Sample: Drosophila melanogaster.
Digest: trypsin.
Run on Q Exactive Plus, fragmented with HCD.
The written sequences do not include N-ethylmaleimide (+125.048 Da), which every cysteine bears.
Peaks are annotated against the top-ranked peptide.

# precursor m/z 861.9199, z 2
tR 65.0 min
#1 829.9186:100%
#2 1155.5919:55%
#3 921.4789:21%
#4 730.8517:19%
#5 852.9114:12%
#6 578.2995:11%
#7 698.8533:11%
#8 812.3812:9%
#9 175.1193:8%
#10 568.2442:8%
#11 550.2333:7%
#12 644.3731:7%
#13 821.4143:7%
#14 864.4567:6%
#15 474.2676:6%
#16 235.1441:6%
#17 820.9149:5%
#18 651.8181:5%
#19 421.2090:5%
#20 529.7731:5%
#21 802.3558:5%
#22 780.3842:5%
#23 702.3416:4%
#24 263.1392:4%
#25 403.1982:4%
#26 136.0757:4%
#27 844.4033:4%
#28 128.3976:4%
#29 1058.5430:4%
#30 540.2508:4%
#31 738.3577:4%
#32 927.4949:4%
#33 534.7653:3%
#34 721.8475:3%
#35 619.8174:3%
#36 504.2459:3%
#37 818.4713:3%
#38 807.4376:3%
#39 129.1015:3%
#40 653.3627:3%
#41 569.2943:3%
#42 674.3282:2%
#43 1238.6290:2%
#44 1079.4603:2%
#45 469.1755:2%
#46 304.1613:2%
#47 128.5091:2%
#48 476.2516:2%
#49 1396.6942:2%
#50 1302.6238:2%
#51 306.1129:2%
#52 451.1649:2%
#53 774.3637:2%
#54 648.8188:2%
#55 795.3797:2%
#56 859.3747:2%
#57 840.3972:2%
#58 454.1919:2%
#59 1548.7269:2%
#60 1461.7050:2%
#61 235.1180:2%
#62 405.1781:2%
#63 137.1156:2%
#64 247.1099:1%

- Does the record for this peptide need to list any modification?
  Yes. Mods: oxidation on M5.

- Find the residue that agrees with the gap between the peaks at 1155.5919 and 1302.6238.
  They sit 147.0319 apart, and that matches methionine (M) with oxidation (residue mass 147.0354).

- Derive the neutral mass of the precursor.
  With 1.00728 as the proton mass, (m/z − 1.00728) × 2 = 1721.825 Da.

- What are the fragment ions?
  imm Y = 136.08, y1 = 175.12, int. PH = 235.12, a2 = 235.14, b2 = 263.14, y2 = 304.16, int. GTM(+15.99) = 306.11, b4-18 = 403.20, b4 = 421.21, int. YGTM(+15.99) = 469.18, y4 = 474.27, b5-64 = 504.25, y10^2 = 529.77, a5 = 540.25, b5-18 = 550.23, b5 = 568.24, y11-18^2 = 569.29, y11^2 = 578.30, y12-64^2 = 619.82, y6 = 644.37, y12^2 = 651.82, y14-64^2 = 698.85, y13^2 = 702.34, y14-18^2 = 721.85, y14^2 = 730.85, b7-64 = 738.36, a7 = 774.36, y15-64^2 = 780.38, b8-64 = 795.38, b7 = 802.36, y7 = 807.44, y15^2 = 812.38, precursor-64^2 = 829.92, precursor-18^2 = 852.91, b8 = 859.37, y8 = 864.46, y9 = 921.48, y10 = 1058.54, b10 = 1079.46, y11 = 1155.59, y12-64 = 1238.63, y12 = 1302.62, y14-64 = 1396.69, b15 = 1548.73

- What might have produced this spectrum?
  VYGTM(+15.99)PHGGYGLGLER
Est. probability: 99%

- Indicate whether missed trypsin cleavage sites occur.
  There are none.

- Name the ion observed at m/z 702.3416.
  Identity of m/z 702.3416: y13^2 - the last 13 residues (TMPHGGYGLGLER), charge 2+.

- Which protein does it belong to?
  Asparagine--tRNA ligase, cytoplasmic (AsnRS, Q9V434), residues 517 to 532.